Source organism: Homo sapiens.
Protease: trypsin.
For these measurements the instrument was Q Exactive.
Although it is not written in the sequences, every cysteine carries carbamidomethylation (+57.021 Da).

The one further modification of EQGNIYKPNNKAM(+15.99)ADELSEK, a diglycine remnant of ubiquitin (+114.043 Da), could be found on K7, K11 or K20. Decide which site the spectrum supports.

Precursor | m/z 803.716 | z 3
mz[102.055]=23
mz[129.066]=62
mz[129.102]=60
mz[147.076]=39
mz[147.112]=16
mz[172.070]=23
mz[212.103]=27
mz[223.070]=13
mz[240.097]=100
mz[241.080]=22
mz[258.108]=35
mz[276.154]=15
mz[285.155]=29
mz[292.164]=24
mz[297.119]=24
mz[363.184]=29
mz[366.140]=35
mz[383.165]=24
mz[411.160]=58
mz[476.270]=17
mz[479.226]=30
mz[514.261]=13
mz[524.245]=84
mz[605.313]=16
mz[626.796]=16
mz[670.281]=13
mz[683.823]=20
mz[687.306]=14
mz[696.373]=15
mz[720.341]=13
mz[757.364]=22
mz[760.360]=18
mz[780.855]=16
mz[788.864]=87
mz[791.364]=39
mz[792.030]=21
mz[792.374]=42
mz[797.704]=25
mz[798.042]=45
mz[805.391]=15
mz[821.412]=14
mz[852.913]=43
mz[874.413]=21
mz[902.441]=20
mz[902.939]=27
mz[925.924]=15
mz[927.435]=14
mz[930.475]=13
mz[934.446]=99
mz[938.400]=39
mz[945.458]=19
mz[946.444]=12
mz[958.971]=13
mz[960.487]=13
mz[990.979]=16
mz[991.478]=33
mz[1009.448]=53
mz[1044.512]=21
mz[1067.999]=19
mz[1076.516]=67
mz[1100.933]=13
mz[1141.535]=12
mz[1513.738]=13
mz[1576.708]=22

Looking at y13^2 at 788.864, b8 at 930.475 and y13 at 1576.708, the match is with K11, not with K7. Agreement with y7 at 791.364, y8 at 938.400 and y9 at 1009.448 is found for K11 but not for K20. The site turns out to be K11: EQGNIYKPNNK(+114.04)AM(+15.99)ADELSEK.

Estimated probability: 99%
Peak assignments: 147.112 y1 | 276.154 y2 | 363.184 y3 | 476.270 y4 | 605.313 y5 | 720.341 y6 | 791.364 y7 | 938.400 y8 | 1009.448 y9 | 1576.708 y13 | 788.864 y13^2 | 852.913 y14^2 | 934.446 y15^2 | 990.979 y16^2 | 1076.516 y18^2 | 258.108 b2 | 930.475 b8 | 1044.512 b9 | 129.102 y1-18 | 874.413 y8-64 | 902.441 y15-64^2 | 925.924 y15-17^2 | 1067.999 y18-17^2 | 240.097 b2-18 | 241.080 b2-17 | 297.119 b3-18 | 411.160 b4-18 | 524.245 b5-18 | 687.306 b6-18 | 1141.535 b10-17 | 102.055 a1 | 797.704 prec-18^3 | 798.042 prec-17^3 | 172.070 int GN | 212.103 int PN | 285.155 int GNI | 292.164 int YK | 902.939 y15-64^2 iso1 | 991.478 y16^2 iso1